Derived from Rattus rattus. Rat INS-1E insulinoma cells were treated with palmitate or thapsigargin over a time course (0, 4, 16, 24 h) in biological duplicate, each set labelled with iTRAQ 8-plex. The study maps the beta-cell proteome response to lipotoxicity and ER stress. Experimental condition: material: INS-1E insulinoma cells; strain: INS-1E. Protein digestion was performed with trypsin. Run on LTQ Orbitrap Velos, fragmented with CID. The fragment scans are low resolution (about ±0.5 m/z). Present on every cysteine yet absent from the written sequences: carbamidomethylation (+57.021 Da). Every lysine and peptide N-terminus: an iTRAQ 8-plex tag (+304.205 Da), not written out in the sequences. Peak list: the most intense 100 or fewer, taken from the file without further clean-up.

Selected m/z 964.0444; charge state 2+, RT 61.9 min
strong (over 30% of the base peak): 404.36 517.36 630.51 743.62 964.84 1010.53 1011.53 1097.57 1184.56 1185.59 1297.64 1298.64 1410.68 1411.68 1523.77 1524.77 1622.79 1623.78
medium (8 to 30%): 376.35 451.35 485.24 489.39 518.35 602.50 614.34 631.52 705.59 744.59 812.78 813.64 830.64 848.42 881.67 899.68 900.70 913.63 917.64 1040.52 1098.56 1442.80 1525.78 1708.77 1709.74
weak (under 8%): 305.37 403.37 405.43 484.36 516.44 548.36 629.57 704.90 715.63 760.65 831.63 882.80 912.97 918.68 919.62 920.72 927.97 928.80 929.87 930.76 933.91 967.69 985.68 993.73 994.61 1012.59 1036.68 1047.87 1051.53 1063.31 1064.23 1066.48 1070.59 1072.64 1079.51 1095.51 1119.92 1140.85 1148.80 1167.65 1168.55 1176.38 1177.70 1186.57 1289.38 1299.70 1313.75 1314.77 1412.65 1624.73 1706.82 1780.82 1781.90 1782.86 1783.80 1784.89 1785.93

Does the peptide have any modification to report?
No.

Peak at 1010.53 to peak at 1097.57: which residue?
The spacing of 87.04 matches serine (S), whose residue mass is 87.03.

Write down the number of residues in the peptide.
Peptide length = 14 residues.

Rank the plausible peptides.
VLLLSSPGLEEFYR
Estimated confidence: very strong

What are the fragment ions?
1184.56: y10, 1010.53: y8, 1523.77: y13, 1524.77: y13 isotope, 404.36: b1, 1297.64: y11, 630.51: b3, 517.36: b2, 1185.59: y10 isotope, 1410.68: y12, 743.62: b4, 1298.64: y11 isotope, 1011.53: y8 isotope, 1097.57: y9, 1411.68: y12 isotope, 1098.56: y9 isotope, 899.68: b6-H2O, 830.64: b5, 744.59: b4 isotope, 631.52: b3 isotope, 614.34: y4, 917.64: b6, 376.35: a1, 1442.80: b11, 602.50: a3, 900.70: b6-H2O isotope, 518.35: b2 isotope, 489.39: a2, 485.24: y3, 913.63: y7, 918.68: b6 isotope, 1313.75: b10, 405.43: b1 isotope, 831.63: b5 isotope, 1079.51: y9-H2O, 1314.77: b10 isotope, 1167.65: y10-NH3, 715.63: a4

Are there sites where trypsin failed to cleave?
None.

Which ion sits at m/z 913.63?
The peak at m/z 913.63 is the ion y7, which here means the last 7 residues (GLEEFYR), charge 1+.

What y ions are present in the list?
y3, y4, y7, y8, y9, y10, y11, y12 and y13.